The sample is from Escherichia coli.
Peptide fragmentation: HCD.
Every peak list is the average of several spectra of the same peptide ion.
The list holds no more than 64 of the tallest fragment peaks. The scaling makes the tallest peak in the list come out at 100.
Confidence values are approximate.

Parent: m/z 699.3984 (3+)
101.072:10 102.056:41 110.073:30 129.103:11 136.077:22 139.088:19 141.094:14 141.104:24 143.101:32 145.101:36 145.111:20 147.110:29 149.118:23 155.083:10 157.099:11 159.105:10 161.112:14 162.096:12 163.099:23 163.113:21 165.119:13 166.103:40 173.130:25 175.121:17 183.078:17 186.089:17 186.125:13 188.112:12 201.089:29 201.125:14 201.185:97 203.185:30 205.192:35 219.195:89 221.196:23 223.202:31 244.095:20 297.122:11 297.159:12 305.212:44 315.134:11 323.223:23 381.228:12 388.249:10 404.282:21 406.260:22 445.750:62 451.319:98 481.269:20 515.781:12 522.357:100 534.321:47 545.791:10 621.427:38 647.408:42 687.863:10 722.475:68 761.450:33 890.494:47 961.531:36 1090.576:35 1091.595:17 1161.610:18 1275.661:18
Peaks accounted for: 451.319 y1 | 522.357 y2 | 621.427 y3 | 722.475 y4 | 406.260 b1 | 534.321 b2 | 647.408 b3 | 761.450 b4 | 890.494 b5 | 961.531 b6 | 1090.576 b7 | 1161.610 b8 | 1275.661 b9 | 297.122 internal-NEA-H2O | 315.134 internal-NEA | 101.072 imm. Q | 102.056 imm. E | 305.212 tag ion | 1091.595 b7 M+1
Call: [+304.2054]-TQLNEAEANVTVAK[+304.2054] (99%)
Monoisotopic mass: 2095.1735 Da
Cleavages seen: 13 of 13
Species: Escherichia coli
Stretches of unproven order: none